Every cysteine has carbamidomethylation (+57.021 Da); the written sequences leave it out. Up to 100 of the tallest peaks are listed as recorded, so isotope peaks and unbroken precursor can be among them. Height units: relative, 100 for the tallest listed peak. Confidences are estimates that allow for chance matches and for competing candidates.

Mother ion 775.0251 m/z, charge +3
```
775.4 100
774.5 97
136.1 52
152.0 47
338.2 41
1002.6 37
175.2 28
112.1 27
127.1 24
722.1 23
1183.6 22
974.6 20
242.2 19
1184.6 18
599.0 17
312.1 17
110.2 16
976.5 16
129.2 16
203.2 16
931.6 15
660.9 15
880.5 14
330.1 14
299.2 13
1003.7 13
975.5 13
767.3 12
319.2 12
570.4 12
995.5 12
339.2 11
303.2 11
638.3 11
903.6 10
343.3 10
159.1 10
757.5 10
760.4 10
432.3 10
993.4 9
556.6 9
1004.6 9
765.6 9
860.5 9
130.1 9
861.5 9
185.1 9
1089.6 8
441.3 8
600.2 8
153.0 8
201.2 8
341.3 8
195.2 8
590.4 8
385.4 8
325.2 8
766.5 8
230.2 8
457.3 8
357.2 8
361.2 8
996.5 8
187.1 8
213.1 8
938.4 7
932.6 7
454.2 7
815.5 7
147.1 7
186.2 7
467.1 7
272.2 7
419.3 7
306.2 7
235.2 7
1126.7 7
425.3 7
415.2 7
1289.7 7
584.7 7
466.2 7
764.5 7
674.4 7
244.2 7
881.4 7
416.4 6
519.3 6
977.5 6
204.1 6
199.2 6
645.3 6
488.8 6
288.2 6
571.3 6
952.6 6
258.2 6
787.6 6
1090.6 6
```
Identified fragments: y1 (175.2) | y2 (338.2) | y5 (638.3) | y6 (767.3) | y7 (880.5) | y8 (995.5) | y9 (1126.7) | y10 (1183.6) | y11 2+ (660.9) | y17 2+ (952.6) | b3 (419.3) | b6 (674.4) | b8 (931.6) | b9 (1002.6) | b10 2+ (570.4) | b11 2+ (599.0) | b13 2+ (722.1) | a2 (235.2) | a8 (903.6) | a9 (974.6) | y15 2+ or b7 (860.5) | immonium H (110.2) | immonium Y (136.1) | immonium W (159.1) | y7 iso1 (881.4) | b8 iso1 (932.6) | y8 iso1 (996.5) | b9 iso1 (1003.7) | y10 iso1 (1184.6)
Peptide matches:
1. VYRPSAWAAHGMDIEGQDYR selected as M+1	highly likely, 85%
PTMs: none; Elemental formula: C102H148N30O31S; Monoisotopic mass: 2321.0647 Da; Intensity explained: 35%; Bond coverage: 12 of 19; Protein match: L-fucose isomerase (fucI, Q8X6R5)

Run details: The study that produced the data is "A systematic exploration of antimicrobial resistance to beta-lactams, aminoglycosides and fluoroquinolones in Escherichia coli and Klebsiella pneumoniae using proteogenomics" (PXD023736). Sample origin: Escherichia coli. The digest was prepared with trypsin. The peptide ions were fragmented by HCD; the mass spectrometer was Orbitrap Fusion Lumos. Low-resolution MS/MS; allow 0.5 m/z on fragment masses.